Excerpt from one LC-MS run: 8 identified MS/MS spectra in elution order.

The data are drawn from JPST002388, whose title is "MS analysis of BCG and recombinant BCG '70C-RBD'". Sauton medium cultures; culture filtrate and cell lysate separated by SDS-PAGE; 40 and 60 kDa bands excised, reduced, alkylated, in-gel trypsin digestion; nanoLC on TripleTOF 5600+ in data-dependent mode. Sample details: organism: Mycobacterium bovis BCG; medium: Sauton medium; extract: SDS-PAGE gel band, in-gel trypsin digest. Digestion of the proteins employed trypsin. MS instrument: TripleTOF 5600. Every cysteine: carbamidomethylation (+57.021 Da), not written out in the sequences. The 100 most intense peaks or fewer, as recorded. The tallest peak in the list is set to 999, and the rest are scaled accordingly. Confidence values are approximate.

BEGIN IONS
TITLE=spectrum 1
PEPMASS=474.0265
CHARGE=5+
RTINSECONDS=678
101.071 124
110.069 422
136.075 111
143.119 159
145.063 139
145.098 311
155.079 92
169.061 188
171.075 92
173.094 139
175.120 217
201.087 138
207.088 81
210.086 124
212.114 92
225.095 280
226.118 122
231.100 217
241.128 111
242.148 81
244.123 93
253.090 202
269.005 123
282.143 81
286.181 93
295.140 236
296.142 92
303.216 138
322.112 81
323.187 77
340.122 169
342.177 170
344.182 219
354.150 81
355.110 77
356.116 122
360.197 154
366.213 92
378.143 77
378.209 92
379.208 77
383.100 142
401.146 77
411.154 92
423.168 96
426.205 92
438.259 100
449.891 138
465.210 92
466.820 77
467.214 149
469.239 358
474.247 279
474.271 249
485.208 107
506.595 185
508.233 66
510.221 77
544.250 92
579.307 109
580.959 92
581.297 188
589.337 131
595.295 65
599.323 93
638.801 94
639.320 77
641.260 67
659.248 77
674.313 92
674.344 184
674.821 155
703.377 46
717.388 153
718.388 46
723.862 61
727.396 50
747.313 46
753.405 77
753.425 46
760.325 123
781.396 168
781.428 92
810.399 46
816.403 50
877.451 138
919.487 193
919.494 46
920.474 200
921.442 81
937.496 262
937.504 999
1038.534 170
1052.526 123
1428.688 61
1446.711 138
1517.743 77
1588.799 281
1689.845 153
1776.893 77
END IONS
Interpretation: TAEGSGSSTAAVASHDPSHTRPSR, probability 99%
Error: -1.9 ppm; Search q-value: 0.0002; Observed mass: 2365.096 Da
Assigned peaks: 110.069 -> imm H, 145.098 -> a2, 155.079 -> b2-H2O, 173.094 -> b2, 175.120 -> y1, 242.148 -> int AAV, 342.177 -> y3-NH3, 426.205 -> y11+++, 449.891 -> y12+++, 485.208 -> b6-H2O, 506.595 -> y14+++, 595.295 -> y10++, 599.323 -> y5-NH3, 638.801 -> y11++, 723.862 -> y13++, 753.405 -> y6, 760.325 -> b9-H2O, 919.487 -> y8-H2O, 920.474 -> y8-NH3, 937.496 -> y8, 1052.526 -> y9, 1428.688 -> y13-H2O, 1446.711 -> y13, 1517.743 -> y14, 1588.799 -> y15, 1689.845 -> y16, 1776.893 -> y17

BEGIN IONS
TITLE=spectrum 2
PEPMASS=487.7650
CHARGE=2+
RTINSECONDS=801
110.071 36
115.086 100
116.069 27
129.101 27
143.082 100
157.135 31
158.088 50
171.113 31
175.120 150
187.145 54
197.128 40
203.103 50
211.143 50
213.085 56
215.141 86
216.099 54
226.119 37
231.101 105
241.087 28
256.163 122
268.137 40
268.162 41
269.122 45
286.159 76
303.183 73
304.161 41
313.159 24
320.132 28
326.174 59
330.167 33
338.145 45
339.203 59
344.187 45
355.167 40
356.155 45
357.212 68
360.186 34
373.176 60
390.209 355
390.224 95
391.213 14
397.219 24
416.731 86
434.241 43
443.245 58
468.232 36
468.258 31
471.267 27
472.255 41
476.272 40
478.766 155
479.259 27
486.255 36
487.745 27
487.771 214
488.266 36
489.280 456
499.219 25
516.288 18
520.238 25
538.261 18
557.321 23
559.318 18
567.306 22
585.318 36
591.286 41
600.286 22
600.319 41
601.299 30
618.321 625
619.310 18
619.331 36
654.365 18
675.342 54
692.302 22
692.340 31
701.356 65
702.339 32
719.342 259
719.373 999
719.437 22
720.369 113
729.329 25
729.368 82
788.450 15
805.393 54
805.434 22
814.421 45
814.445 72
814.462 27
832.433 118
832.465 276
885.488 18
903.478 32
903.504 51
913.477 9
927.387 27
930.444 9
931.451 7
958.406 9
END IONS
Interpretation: AALTEVSQR, probability 99%
Error: -3.9 ppm; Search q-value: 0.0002; Observed mass: 973.515 Da
Assigned peaks: 115.086 -> a2, 143.082 -> b2, 175.120 -> y1, 187.145 -> int LT-CO, 197.128 -> int LT-H2O, 215.141 -> int LT, 216.099 -> int SQ, 256.163 -> b3, 303.183 -> y2, 330.167 -> int TEV, 339.203 -> b4-H2O, 357.212 -> b4, 360.186 -> y6++, 373.176 -> y3-NH3, 390.209 -> y3, 391.213 -> y3 iso1, 416.731 -> y7++, 443.245 -> y8-H2O++, 471.267 -> y4-H2O, 472.255 -> y4-NH3, 478.766 -> parent-H2O++, 479.259 -> parent-NH3++, 487.771 -> parent++, 567.306 -> b6-H2O, 585.318 -> b6, 600.319 -> y5-H2O, 601.299 -> y5-NH3, 618.321 -> y5, 701.356 -> y6-H2O, 702.339 -> y6-NH3, 719.373 -> y6, 814.445 -> y7-H2O, 832.465 -> y7, 885.488 -> y8-H2O, 903.478 -> y8

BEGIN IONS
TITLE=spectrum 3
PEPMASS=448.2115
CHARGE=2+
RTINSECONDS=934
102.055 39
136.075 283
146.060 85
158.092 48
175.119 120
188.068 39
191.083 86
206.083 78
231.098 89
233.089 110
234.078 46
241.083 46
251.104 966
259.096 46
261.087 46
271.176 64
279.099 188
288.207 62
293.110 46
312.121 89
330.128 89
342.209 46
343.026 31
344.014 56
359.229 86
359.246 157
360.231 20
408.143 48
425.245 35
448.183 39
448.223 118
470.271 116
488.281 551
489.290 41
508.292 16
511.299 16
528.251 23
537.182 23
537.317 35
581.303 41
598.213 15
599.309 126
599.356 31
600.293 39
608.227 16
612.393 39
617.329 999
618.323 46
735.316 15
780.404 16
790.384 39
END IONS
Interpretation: DYEEALR, probability 99%
Error: +0.2 ppm; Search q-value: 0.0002; Observed mass: 894.408 Da
Assigned peaks: 102.055 -> imm E, 136.075 -> imm Y, 158.092 -> y1-NH3, 175.119 -> y1, 231.098 -> int EE-CO, 241.083 -> int EE-H2O, 251.104 -> a2, 259.096 -> int EE, 261.087 -> b2-H2O, 271.176 -> y2-NH3, 279.099 -> b2, 288.207 -> y2, 342.209 -> y3-NH3, 359.246 -> y3, 408.143 -> b3, 470.271 -> y4-H2O, 488.281 -> y4, 537.182 -> b4, 599.309 -> y5-H2O, 600.293 -> y5-NH3, 608.227 -> b5, 617.329 -> y5, 780.404 -> y6

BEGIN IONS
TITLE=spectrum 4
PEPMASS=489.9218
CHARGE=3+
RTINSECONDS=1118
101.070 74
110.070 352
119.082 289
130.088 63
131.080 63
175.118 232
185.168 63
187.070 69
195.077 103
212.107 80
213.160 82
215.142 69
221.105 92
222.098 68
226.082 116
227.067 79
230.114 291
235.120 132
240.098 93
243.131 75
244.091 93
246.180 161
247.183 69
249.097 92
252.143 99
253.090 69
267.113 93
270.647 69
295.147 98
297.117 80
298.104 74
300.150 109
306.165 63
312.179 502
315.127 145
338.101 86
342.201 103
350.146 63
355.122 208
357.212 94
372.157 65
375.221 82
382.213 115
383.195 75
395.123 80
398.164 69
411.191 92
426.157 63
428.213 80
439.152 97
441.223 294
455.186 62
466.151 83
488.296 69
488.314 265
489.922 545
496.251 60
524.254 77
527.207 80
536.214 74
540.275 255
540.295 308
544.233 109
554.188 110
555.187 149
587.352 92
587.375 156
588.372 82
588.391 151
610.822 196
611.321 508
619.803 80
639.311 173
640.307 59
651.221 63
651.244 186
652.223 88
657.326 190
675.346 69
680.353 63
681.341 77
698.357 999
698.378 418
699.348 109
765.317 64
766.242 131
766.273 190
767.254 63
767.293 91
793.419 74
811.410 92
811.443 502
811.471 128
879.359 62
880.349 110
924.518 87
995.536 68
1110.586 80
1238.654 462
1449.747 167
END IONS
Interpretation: TQQDALLSAVEHR, probability 99%
Error: -2.8 ppm; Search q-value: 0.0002; Observed mass: 1466.744 Da
Assigned peaks: 101.070 -> imm Q, 110.070 -> imm H, 175.118 -> y1, 187.070 -> int DA, 212.107 -> b2-H2O, 230.114 -> b2, 244.091 -> int QD, 270.647 -> y4++, 295.147 -> y2-NH3, 306.165 -> y5++, 312.179 -> y2, 315.127 -> int QDA, 428.213 -> int QDAL, 441.223 -> y3, 455.186 -> b4-H2O, 489.922 -> parent+++, 527.207 -> b5-NH3, 540.295 -> y4, 544.233 -> b5, 610.822 -> y11-H2O++, 611.321 -> y5, 639.311 -> b6-H2O, 657.326 -> b6, 675.346 -> y12-NH3++, 680.353 -> y6-H2O, 681.341 -> y6-NH3, 698.357 -> y6, 793.419 -> y7-H2O, 811.443 -> y7, 924.518 -> y8, 1110.586 -> y10, 1238.654 -> y11

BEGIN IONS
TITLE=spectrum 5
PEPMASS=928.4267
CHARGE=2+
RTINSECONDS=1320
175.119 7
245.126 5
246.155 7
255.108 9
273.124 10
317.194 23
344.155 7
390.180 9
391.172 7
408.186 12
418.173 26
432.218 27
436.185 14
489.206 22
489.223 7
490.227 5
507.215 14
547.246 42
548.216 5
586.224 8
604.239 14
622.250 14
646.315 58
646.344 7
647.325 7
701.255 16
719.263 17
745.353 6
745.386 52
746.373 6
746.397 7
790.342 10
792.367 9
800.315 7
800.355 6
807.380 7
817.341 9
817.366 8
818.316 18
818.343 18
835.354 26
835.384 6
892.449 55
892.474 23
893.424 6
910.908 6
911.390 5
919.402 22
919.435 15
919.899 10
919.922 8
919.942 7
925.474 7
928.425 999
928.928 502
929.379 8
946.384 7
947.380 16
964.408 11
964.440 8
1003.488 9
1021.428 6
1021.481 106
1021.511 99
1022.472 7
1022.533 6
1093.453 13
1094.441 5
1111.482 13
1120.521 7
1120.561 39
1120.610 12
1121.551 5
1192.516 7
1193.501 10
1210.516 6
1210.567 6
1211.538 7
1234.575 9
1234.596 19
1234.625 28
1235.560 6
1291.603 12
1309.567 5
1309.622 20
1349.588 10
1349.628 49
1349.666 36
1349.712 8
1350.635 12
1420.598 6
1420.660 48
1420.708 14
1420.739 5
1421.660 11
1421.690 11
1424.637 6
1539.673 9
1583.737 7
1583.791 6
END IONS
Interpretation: GGGTYADNVEFVVDDAAR, probability 99%
Error: +0.2 ppm; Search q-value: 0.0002; Observed mass: 1854.839 Da
Assigned peaks: 175.119 -> y1, 245.126 -> a4, 246.155 -> y2, 255.108 -> b4-H2O, 273.124 -> b4, 317.194 -> y3, 408.186 -> a5, 418.173 -> b5-H2O, 432.218 -> y4, 436.185 -> b5, 489.206 -> b6-H2O, 490.227 -> int NVEF, 507.215 -> b6, 547.246 -> y5, 604.239 -> b7-H2O, 622.250 -> b7, 646.315 -> y6, 647.325 -> y6 iso1, 719.263 -> b8-NH3, 745.386 -> y7, 792.367 -> y14++, 817.341 -> b9-H2O, 818.343 -> b9-NH3, 835.354 -> b9, 892.449 -> y8, 919.435 -> parent-H2O++, 919.922 -> parent-NH3++, 919.942 -> parent-H2O++ iso1, 928.425 -> parent++, 928.928 -> parent++ iso1, 946.384 -> b10-H2O, 947.380 -> b10-NH3, 964.408 -> b10, 1003.488 -> y9-H2O, 1021.481 -> y9, 1093.453 -> b11-H2O, 1094.441 -> b11-NH3, 1111.482 -> b11, 1120.561 -> y10, 1192.516 -> b12-H2O, 1193.501 -> b12-NH3, 1210.516 -> b12, 1234.596 -> y11, 1291.603 -> b13-H2O, 1309.622 -> b13, 1349.628 -> y12, 1350.635 -> y12 iso1, 1420.660 -> y13, 1421.660 -> y13 iso1, 1424.637 -> b14, 1539.673 -> b15, 1583.737 -> y14

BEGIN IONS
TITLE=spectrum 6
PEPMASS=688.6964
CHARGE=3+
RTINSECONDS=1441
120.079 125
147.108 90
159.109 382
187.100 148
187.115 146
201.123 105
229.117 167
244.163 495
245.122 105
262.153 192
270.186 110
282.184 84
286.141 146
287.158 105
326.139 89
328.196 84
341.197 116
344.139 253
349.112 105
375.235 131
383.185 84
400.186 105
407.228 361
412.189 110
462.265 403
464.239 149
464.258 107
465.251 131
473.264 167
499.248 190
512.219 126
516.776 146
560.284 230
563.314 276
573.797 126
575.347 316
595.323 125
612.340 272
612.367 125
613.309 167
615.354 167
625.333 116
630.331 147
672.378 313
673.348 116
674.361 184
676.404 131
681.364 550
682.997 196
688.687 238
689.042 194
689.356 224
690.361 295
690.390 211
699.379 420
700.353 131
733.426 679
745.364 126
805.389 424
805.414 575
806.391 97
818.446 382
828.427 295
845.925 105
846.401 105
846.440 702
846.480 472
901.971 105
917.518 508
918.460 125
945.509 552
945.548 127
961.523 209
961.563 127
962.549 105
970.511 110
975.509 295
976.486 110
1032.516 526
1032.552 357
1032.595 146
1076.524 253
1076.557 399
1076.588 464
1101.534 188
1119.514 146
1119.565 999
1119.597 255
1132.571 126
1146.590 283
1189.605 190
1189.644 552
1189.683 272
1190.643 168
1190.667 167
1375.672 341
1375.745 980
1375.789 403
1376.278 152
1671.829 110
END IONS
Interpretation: RNEVISFVSGGLDDLSISR, probability 99%
Error: +1.3 ppm; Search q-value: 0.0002; Observed mass: 2063.067 Da
Assigned peaks: 120.079 -> imm F, 201.123 -> int IS, 229.117 -> int EV, 245.122 -> y2-NH3, 262.153 -> y2, 286.141 -> int GLD, 375.235 -> y3, 400.186 -> b3, 462.265 -> y4, 464.258 -> b8-H2O++, 473.264 -> b8++, 516.776 -> b9++, 560.284 -> y11++, 573.797 -> b11++, 575.347 -> y5, 595.323 -> b5-NH3, 612.340 -> b5, 630.331 -> b12++, 672.378 -> y6-H2O, 673.348 -> y6-NH3, 674.361 -> y13-H2O++, 681.364 -> b6-H2O, 690.390 -> y6, 699.379 -> b6, 745.364 -> b14++, 805.414 -> y7, 818.446 -> a7, 828.427 -> b7-H2O, 846.440 -> b7, 901.971 -> b17++, 917.518 -> a8, 945.509 -> b8, 975.509 -> y9, 1032.516 -> y10, 1032.552 -> b9, 1101.534 -> y11-H2O, 1119.565 -> y11, 1146.590 -> b11, 1671.829 -> b16-H2O

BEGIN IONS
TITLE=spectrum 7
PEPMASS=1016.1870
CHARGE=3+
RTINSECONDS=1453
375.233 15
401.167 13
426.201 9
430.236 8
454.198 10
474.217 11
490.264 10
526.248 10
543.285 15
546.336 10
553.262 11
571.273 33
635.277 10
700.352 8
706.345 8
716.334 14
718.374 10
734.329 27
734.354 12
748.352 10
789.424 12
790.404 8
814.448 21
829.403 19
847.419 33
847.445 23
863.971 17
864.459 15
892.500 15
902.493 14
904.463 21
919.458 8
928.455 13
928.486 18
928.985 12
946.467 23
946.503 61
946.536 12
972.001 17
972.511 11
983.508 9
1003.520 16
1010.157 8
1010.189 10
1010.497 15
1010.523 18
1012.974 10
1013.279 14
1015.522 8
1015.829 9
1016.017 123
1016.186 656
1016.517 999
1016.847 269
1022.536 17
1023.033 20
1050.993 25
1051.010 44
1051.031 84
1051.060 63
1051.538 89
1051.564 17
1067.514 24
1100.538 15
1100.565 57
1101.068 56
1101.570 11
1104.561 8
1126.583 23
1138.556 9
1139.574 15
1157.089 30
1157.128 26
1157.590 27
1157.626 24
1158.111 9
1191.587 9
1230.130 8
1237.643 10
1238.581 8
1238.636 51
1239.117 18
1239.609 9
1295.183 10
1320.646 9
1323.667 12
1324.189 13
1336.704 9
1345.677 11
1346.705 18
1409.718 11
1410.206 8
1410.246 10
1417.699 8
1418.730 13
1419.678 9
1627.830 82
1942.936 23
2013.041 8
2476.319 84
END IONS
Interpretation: VEGDGLYLVGTSEVPLAGYHSGEILDLSR, probability 99%
Error: +3.2 ppm; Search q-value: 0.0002; Observed mass: 3045.539 Da
Assigned peaks: 375.233 -> y3, 401.167 -> b4, 490.264 -> y4, 553.262 -> b6-H2O, 571.273 -> b6, 700.352 -> y13-H2O++, 706.345 -> a7, 716.334 -> b7-H2O, 734.329 -> b7, 829.403 -> b8-H2O, 847.419 -> b8, 863.971 -> y16++, 902.493 -> y8, 919.458 -> y17-H2O++, 928.486 -> y17++, 928.985 -> y17++ iso1, 946.503 -> b9, 972.001 -> y18++, 972.511 -> y18++ iso1, 1003.520 -> b10, 1010.189 -> parent-H2O+++, 1010.523 -> parent-H2O+++ iso1, 1016.186 -> parent+++, 1016.517 -> parent+++ iso1, 1016.847 -> parent+++ iso2, 1022.536 -> y19++, 1023.033 -> y19++ iso1, 1051.031 -> y20++, 1051.538 -> y20++ iso1, 1100.565 -> y21++, 1101.068 -> y21++ iso1, 1101.570 -> y21++ iso2, 1104.561 -> b11, 1126.583 -> y10, 1157.089 -> y22++, 1157.590 -> y22++ iso1, 1191.587 -> b12, 1230.130 -> y23-NH3++, 1238.636 -> y23++, 1295.183 -> y24++, 1320.646 -> b13, 1323.667 -> y25++, 1409.718 -> y27++, 1417.699 -> y13, 1419.678 -> b14, 1627.830 -> y15, 2476.319 -> y23

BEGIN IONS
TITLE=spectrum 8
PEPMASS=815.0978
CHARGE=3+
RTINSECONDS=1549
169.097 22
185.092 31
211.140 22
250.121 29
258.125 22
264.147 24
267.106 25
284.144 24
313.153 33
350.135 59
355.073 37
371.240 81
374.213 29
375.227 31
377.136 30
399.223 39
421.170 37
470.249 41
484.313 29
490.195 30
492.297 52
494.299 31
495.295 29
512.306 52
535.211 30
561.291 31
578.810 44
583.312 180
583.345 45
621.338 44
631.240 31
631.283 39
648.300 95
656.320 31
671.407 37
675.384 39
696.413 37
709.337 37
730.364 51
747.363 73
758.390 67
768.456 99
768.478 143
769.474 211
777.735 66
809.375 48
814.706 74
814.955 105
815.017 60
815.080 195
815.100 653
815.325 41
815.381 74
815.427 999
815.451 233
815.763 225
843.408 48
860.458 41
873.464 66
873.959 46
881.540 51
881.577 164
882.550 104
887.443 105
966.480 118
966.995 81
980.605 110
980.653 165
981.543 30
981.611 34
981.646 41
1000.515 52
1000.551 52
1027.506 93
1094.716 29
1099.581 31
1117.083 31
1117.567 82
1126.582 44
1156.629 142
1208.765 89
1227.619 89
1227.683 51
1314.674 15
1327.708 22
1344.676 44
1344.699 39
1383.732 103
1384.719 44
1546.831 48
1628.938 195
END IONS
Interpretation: LPSTLWAQYGVAGVLEHEAFVR, probability 99%
Error: +0.8 ppm; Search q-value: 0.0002; Observed mass: 2442.272 Da
Assigned peaks: 211.140 -> b2, 399.223 -> b4, 484.313 -> a5, 492.297 -> y4, 494.299 -> b5-H2O, 512.306 -> b5, 578.810 -> y10++, 621.338 -> y5, 758.390 -> y6, 815.100 -> parent+++, 873.464 -> y16++, 873.959 -> y16++ iso1, 887.443 -> y7, 966.480 -> y17++, 1000.515 -> y8, 1099.581 -> y9, 1117.083 -> y20++, 1117.567 -> b10, 1126.582 -> b21-NH3++, 1156.629 -> y10, 1344.699 -> b13, 1383.732 -> y13, 1546.831 -> y14